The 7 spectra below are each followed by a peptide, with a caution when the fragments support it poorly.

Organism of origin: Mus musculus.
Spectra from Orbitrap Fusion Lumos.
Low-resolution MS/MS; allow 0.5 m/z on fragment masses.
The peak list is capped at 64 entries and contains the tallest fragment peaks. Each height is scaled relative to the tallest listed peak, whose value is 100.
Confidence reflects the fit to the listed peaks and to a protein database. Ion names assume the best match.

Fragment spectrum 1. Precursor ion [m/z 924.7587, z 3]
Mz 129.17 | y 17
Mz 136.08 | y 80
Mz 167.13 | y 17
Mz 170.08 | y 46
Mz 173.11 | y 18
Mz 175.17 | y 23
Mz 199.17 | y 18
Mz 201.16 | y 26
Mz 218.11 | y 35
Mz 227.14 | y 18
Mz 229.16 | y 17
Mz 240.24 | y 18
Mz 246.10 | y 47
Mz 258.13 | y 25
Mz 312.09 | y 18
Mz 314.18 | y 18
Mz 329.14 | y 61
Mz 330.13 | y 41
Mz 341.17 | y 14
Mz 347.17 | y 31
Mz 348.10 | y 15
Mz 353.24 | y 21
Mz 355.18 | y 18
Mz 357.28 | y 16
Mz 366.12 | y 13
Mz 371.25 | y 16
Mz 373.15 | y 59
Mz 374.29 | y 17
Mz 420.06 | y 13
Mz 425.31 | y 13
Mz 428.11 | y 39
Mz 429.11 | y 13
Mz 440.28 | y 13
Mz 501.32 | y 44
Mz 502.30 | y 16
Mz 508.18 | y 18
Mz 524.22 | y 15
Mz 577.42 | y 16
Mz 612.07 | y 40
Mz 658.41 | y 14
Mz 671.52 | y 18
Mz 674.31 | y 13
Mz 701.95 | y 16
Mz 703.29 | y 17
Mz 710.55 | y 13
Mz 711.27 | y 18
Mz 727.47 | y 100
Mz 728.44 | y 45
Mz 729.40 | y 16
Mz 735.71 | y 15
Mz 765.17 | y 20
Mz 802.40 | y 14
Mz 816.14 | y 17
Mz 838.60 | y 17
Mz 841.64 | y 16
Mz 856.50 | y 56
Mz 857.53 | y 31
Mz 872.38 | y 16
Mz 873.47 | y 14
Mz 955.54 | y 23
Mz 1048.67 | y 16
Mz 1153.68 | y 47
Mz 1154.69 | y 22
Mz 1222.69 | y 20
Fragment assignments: nothing assigned
Peptide: none found

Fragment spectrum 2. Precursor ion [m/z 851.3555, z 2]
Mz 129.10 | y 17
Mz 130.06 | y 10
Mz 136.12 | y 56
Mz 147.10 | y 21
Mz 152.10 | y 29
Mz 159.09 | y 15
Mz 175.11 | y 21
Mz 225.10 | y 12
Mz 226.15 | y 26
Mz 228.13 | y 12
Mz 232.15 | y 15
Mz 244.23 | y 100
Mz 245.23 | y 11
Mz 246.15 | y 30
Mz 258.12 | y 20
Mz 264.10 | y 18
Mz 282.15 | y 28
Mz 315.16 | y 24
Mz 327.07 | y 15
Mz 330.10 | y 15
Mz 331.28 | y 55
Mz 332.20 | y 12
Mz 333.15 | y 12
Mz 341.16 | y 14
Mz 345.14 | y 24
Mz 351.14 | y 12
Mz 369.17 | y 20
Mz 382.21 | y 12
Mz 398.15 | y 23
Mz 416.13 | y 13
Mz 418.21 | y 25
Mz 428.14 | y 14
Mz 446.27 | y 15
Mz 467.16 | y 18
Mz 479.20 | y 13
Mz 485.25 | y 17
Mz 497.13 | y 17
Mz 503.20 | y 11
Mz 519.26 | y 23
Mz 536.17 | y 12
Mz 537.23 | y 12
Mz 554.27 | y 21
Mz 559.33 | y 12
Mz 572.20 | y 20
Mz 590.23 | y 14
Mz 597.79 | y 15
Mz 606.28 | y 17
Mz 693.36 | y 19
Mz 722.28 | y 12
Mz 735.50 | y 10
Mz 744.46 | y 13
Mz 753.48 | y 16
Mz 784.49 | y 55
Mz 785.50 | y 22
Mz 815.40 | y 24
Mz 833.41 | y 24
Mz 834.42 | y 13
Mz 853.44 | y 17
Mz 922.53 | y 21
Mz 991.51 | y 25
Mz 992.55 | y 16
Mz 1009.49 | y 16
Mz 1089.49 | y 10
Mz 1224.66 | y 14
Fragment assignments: 175.11 y1, 232.15 y2, 345.14 y3, 446.27 y4, 559.33 y5, 784.49 y8, 282.15 b3, 369.17 b4, 497.13 b5, 853.44 y9-98, 264.10 b3-18, 351.14 b4-18, 479.20 b5-18, 341.16 a4, 785.50 y8 isotope
Peptide: GSHSQSS(+79.97)S(+79.97)PGALTLGR
ID confidence: 60%
Competing matches: GSHSQS(+79.97)SS(+79.97)PGALTLGR (25%); GSHSQS(+79.97)S(+79.97)SPGALTLGR (10%)
Taxon: Mus musculus

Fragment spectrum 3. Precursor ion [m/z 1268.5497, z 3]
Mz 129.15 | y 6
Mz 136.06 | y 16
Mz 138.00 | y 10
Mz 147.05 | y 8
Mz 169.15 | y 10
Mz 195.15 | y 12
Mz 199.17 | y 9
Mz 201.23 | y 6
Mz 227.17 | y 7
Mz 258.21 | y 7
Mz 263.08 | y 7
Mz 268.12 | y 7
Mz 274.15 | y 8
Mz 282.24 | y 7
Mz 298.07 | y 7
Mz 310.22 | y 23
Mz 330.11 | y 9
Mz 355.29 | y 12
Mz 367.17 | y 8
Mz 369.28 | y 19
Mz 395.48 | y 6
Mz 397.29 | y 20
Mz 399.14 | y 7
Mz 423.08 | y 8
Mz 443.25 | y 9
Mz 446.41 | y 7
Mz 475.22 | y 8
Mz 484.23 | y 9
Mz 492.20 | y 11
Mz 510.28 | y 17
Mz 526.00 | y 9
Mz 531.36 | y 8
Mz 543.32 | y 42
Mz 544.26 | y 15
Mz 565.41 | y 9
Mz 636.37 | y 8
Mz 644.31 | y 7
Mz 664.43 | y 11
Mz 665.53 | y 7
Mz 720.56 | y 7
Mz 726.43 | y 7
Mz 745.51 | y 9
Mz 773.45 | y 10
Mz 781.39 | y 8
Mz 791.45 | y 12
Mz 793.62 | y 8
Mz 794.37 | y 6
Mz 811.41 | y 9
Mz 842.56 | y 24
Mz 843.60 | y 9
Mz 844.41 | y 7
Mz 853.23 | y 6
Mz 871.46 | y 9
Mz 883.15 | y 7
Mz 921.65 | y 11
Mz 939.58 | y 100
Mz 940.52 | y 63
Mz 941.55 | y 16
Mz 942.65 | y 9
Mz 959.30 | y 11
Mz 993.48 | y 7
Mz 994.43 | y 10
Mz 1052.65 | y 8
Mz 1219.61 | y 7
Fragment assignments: 147.05 y1, 446.41 y4, 543.32 y5, 644.31 y6, 745.51 y7, 842.56 y8, 939.58 y9, 1052.65 y10, 195.15 b2, 310.22 b3, 510.28 b5, 720.56 b7, 791.45 b8, 993.48 b10, 1219.61 b12, 129.15 y1-18, 258.21 y2-18, 921.65 y9-18, 492.20 b5-18, 773.45 b8-18, 871.46 b17-98^2+, 282.24 a3, 136.06 Y immonium, 544.26 y5 isotope, 843.60 y8 isotope, 940.52 y9 isotope
Peptide: GHDLSPLASDILT(+79.97)NTS(+79.97)GSMDEGDDYLPPTTPAVEK
ID confidence: 15%
Competing matches: GHDLSPLASDILTNT(+79.97)S(+79.97)GSMDEGDDYLPPTTPAVEK (15%); GHDLSPLASDILTNTS(+79.97)GS(+79.97)MDEGDDYLPPTTPAVEK (15%); GHDLSPLASDILT(+79.97)NTSGS(+79.97)MDEGDDYLPPTTPAVEK (10%); something else (45%)

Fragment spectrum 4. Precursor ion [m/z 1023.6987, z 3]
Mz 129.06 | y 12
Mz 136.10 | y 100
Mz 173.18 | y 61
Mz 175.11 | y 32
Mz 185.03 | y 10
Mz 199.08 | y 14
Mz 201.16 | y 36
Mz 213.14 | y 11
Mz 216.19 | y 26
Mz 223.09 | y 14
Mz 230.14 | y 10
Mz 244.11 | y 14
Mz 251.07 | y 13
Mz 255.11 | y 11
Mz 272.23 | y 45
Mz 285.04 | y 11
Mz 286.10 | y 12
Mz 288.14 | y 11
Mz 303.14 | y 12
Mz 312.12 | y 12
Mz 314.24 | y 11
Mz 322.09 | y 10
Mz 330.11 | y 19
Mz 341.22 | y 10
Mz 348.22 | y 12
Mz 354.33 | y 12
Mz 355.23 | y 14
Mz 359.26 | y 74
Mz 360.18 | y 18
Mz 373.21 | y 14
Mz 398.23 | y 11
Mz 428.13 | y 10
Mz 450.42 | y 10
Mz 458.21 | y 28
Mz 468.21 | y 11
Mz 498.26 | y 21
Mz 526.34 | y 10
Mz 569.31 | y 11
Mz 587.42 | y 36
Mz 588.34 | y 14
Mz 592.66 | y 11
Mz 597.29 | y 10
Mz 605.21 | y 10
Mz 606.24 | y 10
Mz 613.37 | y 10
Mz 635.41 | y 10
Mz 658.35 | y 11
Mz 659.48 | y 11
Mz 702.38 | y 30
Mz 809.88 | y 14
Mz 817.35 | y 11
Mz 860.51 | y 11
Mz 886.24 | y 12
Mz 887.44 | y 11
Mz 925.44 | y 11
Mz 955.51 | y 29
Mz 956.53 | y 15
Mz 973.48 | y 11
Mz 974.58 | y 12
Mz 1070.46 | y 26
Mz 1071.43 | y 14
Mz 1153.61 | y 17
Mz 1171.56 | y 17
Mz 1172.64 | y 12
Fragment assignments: 175.11 y1, 272.23 y2, 359.26 y3, 458.21 y4, 587.42 y5, 702.38 y6, 817.35 y7, 1071.43 y9, 201.16 b2, 288.14 b3, 341.22 y3-18, 569.31 y5-18, 973.48 y9-98, 635.41 y11-98^2+, 398.23 b4-18, 173.18 a2, 136.10 Y immonium, 360.18 y3 isotope, 588.34 y5 isotope
Peptide: SISQS(+79.97)STDSYSSAASYT(+79.97)DSS(+79.97)DDEVSPR
ID confidence: 15%
Competing matches: SISQSSTDSYSSAAS(+79.97)YT(+79.97)DSS(+79.97)DDEVSPR (15%); SISQSS(+79.97)TDSYSSAASYT(+79.97)DSS(+79.97)DDEVSPR (10%); SISQSSTDSYS(+79.97)SAASYT(+79.97)DSS(+79.97)DDEVSPR (10%); something else (50%)

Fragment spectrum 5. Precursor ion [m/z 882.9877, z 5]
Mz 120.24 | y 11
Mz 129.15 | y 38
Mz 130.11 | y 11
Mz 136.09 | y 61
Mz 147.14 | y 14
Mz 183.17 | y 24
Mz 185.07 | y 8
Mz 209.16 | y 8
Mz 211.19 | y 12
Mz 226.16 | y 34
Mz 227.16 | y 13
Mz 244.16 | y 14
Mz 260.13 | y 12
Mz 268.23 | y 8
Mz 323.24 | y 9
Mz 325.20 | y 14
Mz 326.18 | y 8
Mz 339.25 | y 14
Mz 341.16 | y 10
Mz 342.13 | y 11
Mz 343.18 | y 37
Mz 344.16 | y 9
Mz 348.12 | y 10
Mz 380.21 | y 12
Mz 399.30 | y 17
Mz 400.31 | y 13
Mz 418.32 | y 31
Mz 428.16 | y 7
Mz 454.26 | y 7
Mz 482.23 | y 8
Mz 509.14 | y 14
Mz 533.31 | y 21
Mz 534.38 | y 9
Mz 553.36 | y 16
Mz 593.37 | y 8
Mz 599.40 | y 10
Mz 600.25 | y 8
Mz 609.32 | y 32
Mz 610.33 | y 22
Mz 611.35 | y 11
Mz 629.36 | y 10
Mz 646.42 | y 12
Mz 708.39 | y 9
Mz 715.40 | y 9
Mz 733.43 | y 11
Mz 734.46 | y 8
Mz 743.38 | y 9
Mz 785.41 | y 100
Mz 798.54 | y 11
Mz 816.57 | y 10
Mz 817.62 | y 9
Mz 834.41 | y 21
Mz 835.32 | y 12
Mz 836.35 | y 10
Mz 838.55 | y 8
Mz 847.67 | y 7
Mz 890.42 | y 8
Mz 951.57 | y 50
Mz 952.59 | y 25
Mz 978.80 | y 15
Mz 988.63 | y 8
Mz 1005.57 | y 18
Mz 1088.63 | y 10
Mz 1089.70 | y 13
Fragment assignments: 147.14 y1, 260.13 y2, 418.32 y4, 533.31 y5, 646.42 y6, 733.43 y7, 834.41 y8, 244.16 b2, 343.18 b3, 553.36 b5, 951.57 b9, 847.67 b16^2+, 129.15 y1-18, 629.36 y6-17, 715.40 y7-18, 1088.63 y11-98, 226.16 b2-18, 325.20 b3-18, 593.37 b6-17, 120.24 F immonium, 136.09 Y immonium, 534.38 y5 isotope, 835.32 y8 isotope, 952.59 b9 isotope
Peptide: KDVPLGPEDPKEEDGSFDYS(+79.97)DEDNKPLQGS(+79.97)QTSLDGTIK
ID confidence: 25%
Competing matches: KDVPLGPEDPKEEDGS(+79.97)FDYS(+79.97)DEDNKPLQGSQTSLDGTIK (25%); KDVPLGPEDPKEEDGS(+79.97)FDYSDEDNKPLQGS(+79.97)QTSLDGTIK (20%); KDVPLGPEDPKEEDGSFDY(+79.97)S(+79.97)DEDNKPLQGSQTSLDGTIK (5%); something else (25%)

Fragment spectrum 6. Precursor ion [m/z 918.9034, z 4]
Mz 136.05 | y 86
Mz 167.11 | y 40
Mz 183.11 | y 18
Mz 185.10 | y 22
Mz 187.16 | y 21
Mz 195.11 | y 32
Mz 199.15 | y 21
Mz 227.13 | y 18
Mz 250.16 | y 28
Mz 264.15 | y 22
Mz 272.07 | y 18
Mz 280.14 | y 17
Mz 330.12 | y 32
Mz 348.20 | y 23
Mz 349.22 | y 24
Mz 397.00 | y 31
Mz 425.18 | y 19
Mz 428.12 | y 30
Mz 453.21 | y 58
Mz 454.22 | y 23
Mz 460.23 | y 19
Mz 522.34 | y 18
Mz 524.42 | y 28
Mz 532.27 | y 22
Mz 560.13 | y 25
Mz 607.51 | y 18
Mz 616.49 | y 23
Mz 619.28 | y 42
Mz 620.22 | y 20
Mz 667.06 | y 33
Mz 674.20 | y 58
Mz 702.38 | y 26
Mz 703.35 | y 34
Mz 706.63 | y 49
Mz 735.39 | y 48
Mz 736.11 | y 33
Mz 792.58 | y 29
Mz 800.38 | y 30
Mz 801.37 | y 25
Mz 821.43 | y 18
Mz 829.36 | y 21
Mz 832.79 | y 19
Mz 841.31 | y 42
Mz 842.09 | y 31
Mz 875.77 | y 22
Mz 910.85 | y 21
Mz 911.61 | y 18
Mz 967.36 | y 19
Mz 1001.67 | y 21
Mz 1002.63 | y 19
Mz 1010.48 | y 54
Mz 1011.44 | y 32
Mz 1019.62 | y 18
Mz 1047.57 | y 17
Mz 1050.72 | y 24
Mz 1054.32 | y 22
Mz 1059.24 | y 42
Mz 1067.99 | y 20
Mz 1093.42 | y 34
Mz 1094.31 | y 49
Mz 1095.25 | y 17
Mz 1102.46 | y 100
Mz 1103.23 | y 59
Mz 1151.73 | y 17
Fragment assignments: 272.07 y2, 264.15 y4^2+, 792.58 y7, 397.00 y7^2+, 1047.57 y10, 524.42 y10^2+, 616.49 y12^2+, 667.06 y13^2+, 841.31 y16^2+, 1010.48 y19^2+, 674.20 y19^3+, 1059.24 y20^2+, 706.63 y20^3+, 875.77 y17-98^2+, 1001.67 y19-18^2+, 800.38 b7-98, 967.36 a8, 348.20 b3-98 or y6^2+, 428.12 y3 or b3-18, 1102.46 b19^2+ or y21^2+
Peptide: T(+79.97)PS(+79.97)PPEEPS(+79.97)PLPSPTAS(+79.97)PNHTLAPASPAPVRPR
ID confidence: 45%
Competing matches: TPS(+79.97)PPEEPS(+79.97)PLPS(+79.97)PTAS(+79.97)PNHTLAPASPAPVRPR (25%); T(+79.97)PS(+79.97)PPEEPSPLPS(+79.97)PTAS(+79.97)PNHTLAPASPAPVRPR (20%)
Taxon: Mus musculus

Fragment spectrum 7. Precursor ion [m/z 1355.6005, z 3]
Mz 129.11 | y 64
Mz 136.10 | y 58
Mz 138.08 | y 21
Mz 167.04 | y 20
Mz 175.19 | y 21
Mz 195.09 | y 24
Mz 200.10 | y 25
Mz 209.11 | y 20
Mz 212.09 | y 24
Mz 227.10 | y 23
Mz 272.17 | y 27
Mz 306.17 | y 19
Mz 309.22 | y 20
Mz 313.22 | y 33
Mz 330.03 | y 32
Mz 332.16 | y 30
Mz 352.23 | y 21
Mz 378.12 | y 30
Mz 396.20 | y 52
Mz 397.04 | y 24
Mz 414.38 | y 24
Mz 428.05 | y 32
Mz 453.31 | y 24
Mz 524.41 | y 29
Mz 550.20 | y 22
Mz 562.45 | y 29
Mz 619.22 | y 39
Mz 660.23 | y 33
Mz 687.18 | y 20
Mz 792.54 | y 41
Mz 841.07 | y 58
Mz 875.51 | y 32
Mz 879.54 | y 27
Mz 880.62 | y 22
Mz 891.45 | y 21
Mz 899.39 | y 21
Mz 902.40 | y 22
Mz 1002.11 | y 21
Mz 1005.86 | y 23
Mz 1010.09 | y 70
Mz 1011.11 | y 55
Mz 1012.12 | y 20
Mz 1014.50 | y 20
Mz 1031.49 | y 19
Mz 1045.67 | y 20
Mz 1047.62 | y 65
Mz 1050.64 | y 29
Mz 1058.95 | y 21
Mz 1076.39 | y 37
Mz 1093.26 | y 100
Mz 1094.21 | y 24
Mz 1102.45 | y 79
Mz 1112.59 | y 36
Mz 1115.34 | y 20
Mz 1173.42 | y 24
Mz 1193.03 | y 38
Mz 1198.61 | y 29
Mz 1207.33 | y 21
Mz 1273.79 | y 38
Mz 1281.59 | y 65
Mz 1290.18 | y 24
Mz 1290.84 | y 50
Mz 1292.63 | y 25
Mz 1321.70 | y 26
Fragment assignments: nothing assigned
Peptide: not identified